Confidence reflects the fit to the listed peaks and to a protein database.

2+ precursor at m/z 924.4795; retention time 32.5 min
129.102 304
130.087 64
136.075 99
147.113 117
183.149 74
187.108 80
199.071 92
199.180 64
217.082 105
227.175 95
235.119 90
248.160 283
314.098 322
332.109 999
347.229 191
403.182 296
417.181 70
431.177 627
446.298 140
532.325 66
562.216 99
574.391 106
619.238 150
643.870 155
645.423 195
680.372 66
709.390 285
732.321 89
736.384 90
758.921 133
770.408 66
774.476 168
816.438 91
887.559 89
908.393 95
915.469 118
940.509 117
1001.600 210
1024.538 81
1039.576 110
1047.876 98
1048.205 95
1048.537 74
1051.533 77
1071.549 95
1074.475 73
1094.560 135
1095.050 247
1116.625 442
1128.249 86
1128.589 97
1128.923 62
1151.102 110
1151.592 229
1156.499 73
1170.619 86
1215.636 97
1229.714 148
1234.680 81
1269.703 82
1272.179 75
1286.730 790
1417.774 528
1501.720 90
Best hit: DTDVMGLDNLEAKVVTK
Reliability: 99%
Other contenders: -
PTMs: none | Formula: C78H134N20O29S | Theoretical neutral mass: 1846.9346 Da | Matched intensity: 72% | Bond coverage: 15 of 16 | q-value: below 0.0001 | Species: Akkermansia muciniphila | Order not shown by the fragments: D1-T2
Fragment annotation: 129.102 (y1-H2O) | 130.087 (y1-NH3) | 147.113 (y1) | 199.071 (b2-H2O) | 217.082 (b2) | 248.160 (y2) | 314.098 (b3-H2O) | 332.109 (b3) | 347.229 (y3) | 403.182 (a4) | 417.181 (int MGLD) | 431.177 (b4) | 446.298 (y4) | 562.216 (b5) | 574.391 (y5) | 619.238 (b6) | 643.870 (y12++) | 645.423 (y6) | 709.390 (y13++) | 732.321 (b7) | 758.921 (y14++) | 774.476 (y7) | 816.438 (y15++) | 887.559 (y8) | 915.469 (precursor-H2O++) | 1001.600 (y9) | 1074.475 (b10) | 1116.625 (y10) | 1229.714 (y11) | 1269.703 (y12-NH3) | 1286.730 (y12) | 1417.774 (y13) | 1501.720 (b14)

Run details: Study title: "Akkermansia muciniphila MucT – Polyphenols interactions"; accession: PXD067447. Sample species: Akkermansia muciniphila ATCC BAA-835. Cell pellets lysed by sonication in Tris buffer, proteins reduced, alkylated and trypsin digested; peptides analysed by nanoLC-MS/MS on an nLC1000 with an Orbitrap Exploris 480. The sample: strain: MucT (ATCC BAA-835); material: cells; medium: basal medium; treatment: vehicle control; time: 21 h. Protein cleavage by trypsin. Which instrument and fragmentation? Orbitrap Exploris 480 and HCD.